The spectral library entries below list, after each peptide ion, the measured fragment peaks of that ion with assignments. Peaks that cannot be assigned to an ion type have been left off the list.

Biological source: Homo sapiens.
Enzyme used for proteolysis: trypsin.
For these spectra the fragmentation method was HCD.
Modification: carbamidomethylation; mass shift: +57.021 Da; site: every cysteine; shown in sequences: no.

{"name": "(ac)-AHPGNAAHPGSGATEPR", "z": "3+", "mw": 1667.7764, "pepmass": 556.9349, "data": [[110.072,100,"immonium H"],[127.087,3,"int. PG-CO"],[155.082,8,"int. PG"],[158.093,3,"y1-NH3"],[175.120,16,"y1"],[209.104,3,"int. AH"],[223.120,8,"a2"],[233.104,4,"b2-H2O"],[235.120,10,"int. HP"],[242.115,2,"int. PGS"],[251.115,44,"b2"],[254.162,3,"y2-H2O"],[255.146,8,"y2-NH3"],[269.126,11,"int. PGN"],[272.173,96,"y2"],[280.142,2,"int. AAH"],[340.163,9,"int. PGNA"],[370.175,3,"int. PGSGA"],[383.207,5,"y3-H2O"],[401.215,1,"y3"],[411.201,10,"int. PGNAA"],[436.218,3,"y9++"],[502.265,7,"y4"],[519.233,5,"b5"],[548.261,36,"int. PGNAAH"],[562.274,2,"a6"],[573.303,4,"y5"],[590.272,14,"b6"],[630.327,8,"y6"],[633.311,2,"a7"],[661.310,26,"b7"],[709.848,7,"y15++"],[717.355,14,"y7"],[756.369,2,"y8-H2O"],[770.373,7,"a8"],[774.379,26,"y8"],[798.369,9,"b8"],[853.416,3,"y9-H2O"],[871.432,67,"y9"],[1008.492,10,"y10"],[1079.525,3,"y11"]]}
Chance of being right: 0.99

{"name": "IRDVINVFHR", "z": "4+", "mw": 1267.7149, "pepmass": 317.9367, "data": [[110.072,15,"immonium H"],[112.087,8,"immonium R-NH3"],[120.081,32,"immonium F"],[127.087,6,"b2-NH3++"],[157.109,6,"y1-H2O"],[158.093,6,"y1-NH3"],[175.119,62,"y1"],[186.124,53,"int. NV-CO"],[214.119,10,"int. NV"],[228.135,21,"int. IN"],[253.167,21,"b2-NH3"],[270.193,11,"b2"],[272.136,15,"int. RD"],[285.134,9,"int. FH"],[294.169,5,"y2-H2O"],[295.150,6,"y2-NH3"],[312.179,39,"y2"],[368.193,4,"b3-NH3"],[371.204,19,"int. RDV"],[385.220,98,"b3"],[442.223,5,"y3-NH3"],[456.293,28,"a4"],[459.247,100,"y3"],[484.289,61,"b4"],[558.316,25,"y4"],[655.326,6,"y5-NH3"],[672.357,28,"y5"]]}
Chance of being right: 0.99